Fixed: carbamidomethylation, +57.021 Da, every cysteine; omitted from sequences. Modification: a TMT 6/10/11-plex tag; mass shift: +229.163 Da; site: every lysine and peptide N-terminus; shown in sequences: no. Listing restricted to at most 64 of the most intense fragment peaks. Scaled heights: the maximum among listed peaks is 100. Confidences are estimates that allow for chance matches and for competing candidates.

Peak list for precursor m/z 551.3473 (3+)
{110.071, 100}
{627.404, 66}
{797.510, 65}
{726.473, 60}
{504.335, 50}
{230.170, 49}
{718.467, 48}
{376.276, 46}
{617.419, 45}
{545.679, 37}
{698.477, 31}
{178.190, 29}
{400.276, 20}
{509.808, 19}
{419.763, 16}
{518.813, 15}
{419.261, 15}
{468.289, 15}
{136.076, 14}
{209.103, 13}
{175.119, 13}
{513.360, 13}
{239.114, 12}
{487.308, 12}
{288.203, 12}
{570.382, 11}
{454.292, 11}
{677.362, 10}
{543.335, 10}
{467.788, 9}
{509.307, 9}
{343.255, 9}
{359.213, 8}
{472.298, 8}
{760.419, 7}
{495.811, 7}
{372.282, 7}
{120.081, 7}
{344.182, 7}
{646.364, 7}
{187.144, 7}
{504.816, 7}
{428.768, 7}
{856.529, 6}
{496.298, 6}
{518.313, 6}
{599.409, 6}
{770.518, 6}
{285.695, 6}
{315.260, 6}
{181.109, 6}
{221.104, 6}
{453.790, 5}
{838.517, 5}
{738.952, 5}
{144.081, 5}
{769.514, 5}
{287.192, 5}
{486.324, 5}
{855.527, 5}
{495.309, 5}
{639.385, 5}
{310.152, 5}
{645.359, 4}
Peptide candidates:
1. GLLGGVAHTLQK (prob. 99%)
Mods: only the fixed ones; Elemental formula: C69[13C]8H132N18[15N]2O19; Theoretical neutral mass: 1651.0187 Da; Precursor error: +0.8 ppm; Explained intensity: 69%; Backbone bonds with an ion: 11 of 11; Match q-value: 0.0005; Protein: Perilipin-1 (PLIN1, O60240); Organism: Homo sapiens; Precursor neutral mass: 1651.020 Da; Order not fixed by the main ion series: none
Peak labels:
- imm. H, 110.071
- AH-CO internal, 181.109
- AH internal, 209.103
- HT-H2O internal, 221.104
- tag ion, 230.170
- HT internal, 239.114
- b1, 287.192
- AHT internal, 310.152
- a2, 372.282
- y1, 376.276
- b2, 400.276
- y5-H2O++, 419.261
- y5-H2O++ isotope, 419.763
- b8++, 467.788
- y2-H2O, 486.324
- y2-NH3, 487.308
- y2, 504.335
- b9-H2O++, 509.307
- b3, 513.360
- b9++, 518.313
- b4, 570.382
- y3-H2O, 599.409
- y3, 617.419
- b5, 627.404
- a6, 698.477
- y4, 718.467
- b6, 726.473
- a7, 769.514
- b7, 797.510
- y5, 855.527

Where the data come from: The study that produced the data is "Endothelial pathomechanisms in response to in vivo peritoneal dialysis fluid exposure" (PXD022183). The biological material was derived from Homo sapiens. Proteins were digested with trypsin. Acquired on Q Exactive with HCD.